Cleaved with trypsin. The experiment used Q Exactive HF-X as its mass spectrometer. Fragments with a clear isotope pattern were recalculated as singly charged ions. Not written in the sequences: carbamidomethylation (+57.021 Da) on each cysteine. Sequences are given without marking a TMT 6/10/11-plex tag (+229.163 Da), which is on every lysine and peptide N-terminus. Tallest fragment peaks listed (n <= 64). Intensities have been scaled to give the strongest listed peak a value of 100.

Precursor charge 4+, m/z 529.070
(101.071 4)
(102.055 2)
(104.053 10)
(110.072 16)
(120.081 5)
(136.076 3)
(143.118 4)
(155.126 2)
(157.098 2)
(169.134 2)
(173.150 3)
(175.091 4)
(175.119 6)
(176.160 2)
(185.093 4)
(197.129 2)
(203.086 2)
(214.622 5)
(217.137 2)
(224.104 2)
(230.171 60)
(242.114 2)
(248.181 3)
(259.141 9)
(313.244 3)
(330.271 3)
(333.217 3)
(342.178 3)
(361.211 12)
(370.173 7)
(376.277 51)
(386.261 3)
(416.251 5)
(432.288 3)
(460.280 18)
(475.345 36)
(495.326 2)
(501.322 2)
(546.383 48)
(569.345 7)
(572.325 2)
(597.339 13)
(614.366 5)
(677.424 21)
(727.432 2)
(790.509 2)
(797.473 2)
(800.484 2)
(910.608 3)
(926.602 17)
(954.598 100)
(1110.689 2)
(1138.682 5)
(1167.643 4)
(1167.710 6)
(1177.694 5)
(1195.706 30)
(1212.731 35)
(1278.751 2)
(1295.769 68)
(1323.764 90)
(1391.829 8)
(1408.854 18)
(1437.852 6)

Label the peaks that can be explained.
101.07 imm Q, 104.05 imm M, 110.07 imm H, 157.10 int PS-CO, 175.09 int MA-CO, 185.09 int PS, 203.09 int MA, 224.10 int PSG-H2O, 230.17 whole tag, 242.11 int PSG, 333.22 a1, 361.21 b1, 370.17 int PSGQ, 376.28 y1, 432.29 a2, 460.28 b2, 475.35 y2, 495.33 int HK, 546.38 y3, 569.35 a3, 597.34 b3, 677.42 y4, 790.51 y5, 926.60 a4, 954.60 b4, 1110.69 a6, 1138.68 b6, 1167.71 a7, 1177.69 b7-H2O, 1195.71 b7, 1295.77 a8, 1323.76 b8

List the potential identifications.
MVHKPSGQIMAVK 99%

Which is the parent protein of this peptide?
Dual specificity mitogen-activated protein kinase kinase 4 (MAP2K4, P45985), residues 119 to 131.